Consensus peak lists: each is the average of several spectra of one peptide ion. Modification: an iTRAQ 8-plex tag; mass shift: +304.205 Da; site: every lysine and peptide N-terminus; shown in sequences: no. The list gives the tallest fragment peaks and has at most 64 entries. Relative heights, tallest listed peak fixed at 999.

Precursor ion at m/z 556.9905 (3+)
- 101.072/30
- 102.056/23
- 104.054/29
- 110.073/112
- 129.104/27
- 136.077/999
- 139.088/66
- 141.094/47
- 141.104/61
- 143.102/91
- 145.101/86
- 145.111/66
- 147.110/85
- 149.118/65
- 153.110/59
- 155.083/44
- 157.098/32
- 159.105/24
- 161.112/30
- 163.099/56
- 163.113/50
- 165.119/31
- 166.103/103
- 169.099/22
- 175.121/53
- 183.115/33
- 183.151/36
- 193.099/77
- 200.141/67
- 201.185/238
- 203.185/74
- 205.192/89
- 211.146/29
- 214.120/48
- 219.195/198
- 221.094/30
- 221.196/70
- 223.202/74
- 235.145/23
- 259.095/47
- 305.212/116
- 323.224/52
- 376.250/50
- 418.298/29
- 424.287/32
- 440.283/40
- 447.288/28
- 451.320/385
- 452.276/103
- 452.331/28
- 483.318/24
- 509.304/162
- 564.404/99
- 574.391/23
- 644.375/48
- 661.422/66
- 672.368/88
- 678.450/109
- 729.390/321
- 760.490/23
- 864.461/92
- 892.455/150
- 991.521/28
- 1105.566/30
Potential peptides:
* FGYGYVNLK, confident
PTMs: only the fixed ones | Formula: C66[13C]14H121N17[15N]2O19 | Calculated monoisotopic mass: 1667.9497 Da | Matched intensity: 52% | Protein match: NADH-quinone oxidoreductase subunit G (nuoG, P33602) | Protein's organism: Escherichia coli
Interpreted peaks:
- 101.072/30 ?
- 102.056/23 ?
- 104.054/29 ?
- 110.073/112 ?
- 129.104/27 ?
- 136.077/999 immonium Y
- 139.088/66 ?
- 141.094/47 ?
- 141.104/61 ?
- 143.102/91 ?
- 145.101/86 ?
- 145.111/66 ?
- 147.110/85 ?
- 149.118/65 ?
- 153.110/59 ?
- 155.083/44 ?
- 157.098/32 ?
- 159.105/24 ?
- 161.112/30 ?
- 163.099/56 ?
- 163.113/50 ?
- 165.119/31 ?
- 166.103/103 ?
- 169.099/22 ?
- 175.121/53 ?
- 183.115/33 ?
- 183.151/36 ?
- 193.099/77 internal GY-CO
- 200.141/67 ?
- 201.185/238 ?
- 203.185/74 ?
- 205.192/89 ?
- 211.146/29 ?
- 214.120/48 internal VN
- 219.195/198 ?
- 221.094/30 internal GY
- 221.196/70 ?
- 223.202/74 ?
- 235.145/23 ?
- 259.095/47 ?
- 305.212/116 cleaved tag
- 323.224/52 ?
- 376.250/50 ?
- 418.298/29 ?
- 424.287/32 a1
- 440.283/40 ?
- 447.288/28 ?
- 451.320/385 y1
- 452.276/103 ?
- 452.331/28 ?
- 483.318/24 ?
- 509.304/162 b2
- 564.404/99 y2
- 574.391/23 ?
- 644.375/48 a3
- 661.422/66 y3-NH3
- 672.368/88 b3
- 678.450/109 y3
- 729.390/321 b4
- 760.490/23 y4-NH3
- 864.461/92 a5
- 892.455/150 b5
- 991.521/28 b6
- 1105.566/30 b7

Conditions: In terms of species, the sample is from Escherichia coli. Fragmentation method: HCD.